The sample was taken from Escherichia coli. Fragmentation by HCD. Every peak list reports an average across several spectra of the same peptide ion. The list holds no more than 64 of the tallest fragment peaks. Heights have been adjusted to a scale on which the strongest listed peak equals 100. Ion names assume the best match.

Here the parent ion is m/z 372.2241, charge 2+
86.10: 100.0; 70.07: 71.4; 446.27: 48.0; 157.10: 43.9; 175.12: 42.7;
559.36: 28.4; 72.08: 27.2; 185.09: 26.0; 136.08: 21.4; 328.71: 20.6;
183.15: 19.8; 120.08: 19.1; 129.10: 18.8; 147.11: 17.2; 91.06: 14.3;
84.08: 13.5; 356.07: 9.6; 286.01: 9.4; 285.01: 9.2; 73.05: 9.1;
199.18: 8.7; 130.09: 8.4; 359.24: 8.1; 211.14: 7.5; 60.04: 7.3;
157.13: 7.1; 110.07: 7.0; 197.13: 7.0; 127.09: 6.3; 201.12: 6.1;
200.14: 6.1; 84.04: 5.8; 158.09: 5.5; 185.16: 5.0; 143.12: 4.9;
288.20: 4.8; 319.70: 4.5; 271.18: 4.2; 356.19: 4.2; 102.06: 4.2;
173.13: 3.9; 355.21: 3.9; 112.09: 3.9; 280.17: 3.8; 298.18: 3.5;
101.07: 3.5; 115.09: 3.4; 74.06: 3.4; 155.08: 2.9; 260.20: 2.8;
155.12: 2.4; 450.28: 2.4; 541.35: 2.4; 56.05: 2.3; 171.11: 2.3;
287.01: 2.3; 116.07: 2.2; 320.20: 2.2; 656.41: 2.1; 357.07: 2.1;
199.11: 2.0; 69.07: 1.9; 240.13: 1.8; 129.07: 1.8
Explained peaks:
86.10  imm(L/I)
70.07  imm(P)
446.27  y(4)
157.10  a(2)
175.12  y(1)
559.36  y(5)
185.09  b(2)
328.71  y(6) 2+
183.15  internal PL-CO
359.24  y(3)
211.14  internal PL
60.04  a(1)
201.12  internal LS
158.09  y(1)-NH3
288.20  y(2)
319.70  y(6)-H2O 2+
271.18  y(2)-NH3
173.13  internal LS-CO
112.09  imm(R-NH3)
280.17  b(3)-H2O
298.18  b(3)
541.35  y(5)-H2O
320.20  y(6)-NH3 2+
656.41  y(6)
Interpretation: SPLSAIR, probability 99%
Mods: none | Elemental formula: C32H58N10O10 | Bonds covered: 6 of 6 | Protein match: NADP/NAD-dependent aldehyde dehydrogenase PuuC (puuC, P23883) | Residues: 196-202 | Taxon: Escherichia coli | Order taken from the database: none